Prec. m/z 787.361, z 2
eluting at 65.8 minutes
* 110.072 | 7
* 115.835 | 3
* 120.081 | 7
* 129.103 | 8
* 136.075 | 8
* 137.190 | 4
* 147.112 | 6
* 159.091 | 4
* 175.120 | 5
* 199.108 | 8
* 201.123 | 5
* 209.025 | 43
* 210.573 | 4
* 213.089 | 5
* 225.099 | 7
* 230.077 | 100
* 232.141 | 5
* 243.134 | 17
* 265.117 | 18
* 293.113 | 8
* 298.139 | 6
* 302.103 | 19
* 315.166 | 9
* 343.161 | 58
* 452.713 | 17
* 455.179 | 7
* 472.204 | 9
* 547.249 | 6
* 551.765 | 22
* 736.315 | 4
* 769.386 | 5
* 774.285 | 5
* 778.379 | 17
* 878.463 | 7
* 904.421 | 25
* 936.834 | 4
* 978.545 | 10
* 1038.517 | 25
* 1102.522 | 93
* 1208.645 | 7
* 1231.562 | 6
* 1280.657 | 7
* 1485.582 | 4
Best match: DNLEPTPLM[+15.9949]EGEGR
Confidence: confident
PTMs: oxidation on M9
Theoretical neutral mass: 1572.7090 Da
Order taken from the database: D1-N2, P5-T6, P7-M9, E10-E12
Fragment annotation: b2+ = 230.077 | y10+ = 1102.522 | b3+ = 343.161 | y8+ = 904.421 | y10-CH4SO+ = 1038.517 | y10++ = 551.765 | y8++ = 452.713 | int LE = 243.134 | a3+ = 315.166 | b4+ = 472.204 | int PT = 199.108 | y12-CH4SO+ = 1280.657 | b4-NH3+ = 455.179 | y5+ = 547.249 | y11+ = 1231.562 | y2+ = 232.141 | y1+ = 175.120

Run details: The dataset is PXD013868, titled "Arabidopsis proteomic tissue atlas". The sample derives from Arabidopsis thaliana. Recorded for this sample: strain: Columbia-0; genotype: wild type. The peptides result from digestion with trypsin. Measured on Q Exactive HF (HCD).